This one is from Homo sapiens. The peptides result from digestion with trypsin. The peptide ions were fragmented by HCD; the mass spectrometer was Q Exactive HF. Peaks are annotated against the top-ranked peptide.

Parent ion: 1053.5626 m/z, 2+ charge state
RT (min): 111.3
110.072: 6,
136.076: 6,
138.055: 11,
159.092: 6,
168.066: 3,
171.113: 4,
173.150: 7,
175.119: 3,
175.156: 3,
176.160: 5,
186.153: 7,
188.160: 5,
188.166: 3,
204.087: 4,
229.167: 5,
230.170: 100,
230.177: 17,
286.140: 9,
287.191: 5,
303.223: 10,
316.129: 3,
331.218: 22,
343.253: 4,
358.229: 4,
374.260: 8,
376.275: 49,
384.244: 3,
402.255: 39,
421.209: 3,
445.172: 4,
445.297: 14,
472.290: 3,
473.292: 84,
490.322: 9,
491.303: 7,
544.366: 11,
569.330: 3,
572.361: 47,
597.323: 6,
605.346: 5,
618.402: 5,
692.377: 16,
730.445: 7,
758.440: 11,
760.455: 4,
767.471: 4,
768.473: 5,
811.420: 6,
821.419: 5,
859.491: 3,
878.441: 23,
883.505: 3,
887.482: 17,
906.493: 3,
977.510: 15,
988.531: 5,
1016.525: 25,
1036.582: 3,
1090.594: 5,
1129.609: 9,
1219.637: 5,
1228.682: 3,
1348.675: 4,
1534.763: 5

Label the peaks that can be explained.
376.28 y1; 491.30 y2; 605.35 y3; 692.38 y4; 821.42 y5; 878.44 y6; 977.51 y7; 1090.59 y8; 1219.64 y9; 1348.68 y10; 1534.76 y11; 331.22 b1; 402.26 b2; 473.29 b3; 572.36 b4; 758.44 b5; 887.48 b6; 1016.53 b7; 1129.61 b8; 1228.68 b9; 384.24 b2-H2O; 303.22 a1; 374.26 a2; 445.30 a3; 544.37 a4; 730.45 a5; 859.49 a6; 988.53 a7; 171.11 int. AV; 286.14 int. VGE; 316.13 int. WE; 445.17 int. WEE; 159.09 Imm-W; 230.17 intact tag

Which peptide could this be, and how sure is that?
(+229.16)-TAAVWEEIVGESNDK(+229.16)
Confidence in the match: confident

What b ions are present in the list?
b1, b2, b3, b4, b5, b6, b7, b8 and b9.